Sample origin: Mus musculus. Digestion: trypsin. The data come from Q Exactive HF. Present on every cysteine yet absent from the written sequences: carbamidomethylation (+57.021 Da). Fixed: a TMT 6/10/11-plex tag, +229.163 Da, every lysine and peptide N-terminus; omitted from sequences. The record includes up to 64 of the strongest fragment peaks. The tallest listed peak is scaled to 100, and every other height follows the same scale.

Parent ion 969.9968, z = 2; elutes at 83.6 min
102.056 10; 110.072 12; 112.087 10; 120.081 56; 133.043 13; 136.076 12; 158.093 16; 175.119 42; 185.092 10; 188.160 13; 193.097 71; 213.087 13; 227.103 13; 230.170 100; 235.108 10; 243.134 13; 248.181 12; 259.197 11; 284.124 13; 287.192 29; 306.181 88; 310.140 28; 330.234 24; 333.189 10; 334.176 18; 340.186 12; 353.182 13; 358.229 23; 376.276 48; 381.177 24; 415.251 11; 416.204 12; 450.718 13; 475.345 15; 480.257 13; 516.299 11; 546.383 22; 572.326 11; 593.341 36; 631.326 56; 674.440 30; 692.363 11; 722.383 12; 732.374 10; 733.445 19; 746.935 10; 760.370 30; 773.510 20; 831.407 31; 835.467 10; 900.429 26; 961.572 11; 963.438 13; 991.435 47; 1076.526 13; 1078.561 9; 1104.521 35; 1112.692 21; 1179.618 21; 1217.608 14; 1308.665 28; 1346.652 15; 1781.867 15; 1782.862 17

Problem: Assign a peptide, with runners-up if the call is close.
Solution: GAGTDEACLIEIFASR
ID confidence: confident
Next best: none found

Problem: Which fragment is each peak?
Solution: 175.119 is y1, 333.189 is y3, 480.257 is y4, 593.341 is y5, 722.383 is y6, 835.467 is y7, 1179.618 is y10, 1308.665 is y11, 287.192 is b1, 358.229 is b2, 415.251 is b3, 516.299 is b4, 631.326 is b5, 760.370 is b6, 831.407 is b7, 991.435 is b8, 1104.521 is b9, 1217.608 is b10, 1346.652 is b11, 158.093 is y1-NH3, 259.197 is a1, 330.234 is a2, 732.374 is a6, 963.438 is a8, 1076.526 is a9, 243.134 is int(IE), 102.056 is imm. E, 112.087 is imm. R-NH3, 120.081 is imm. F, 133.043 is imm. C(cam), 230.170 is intact tag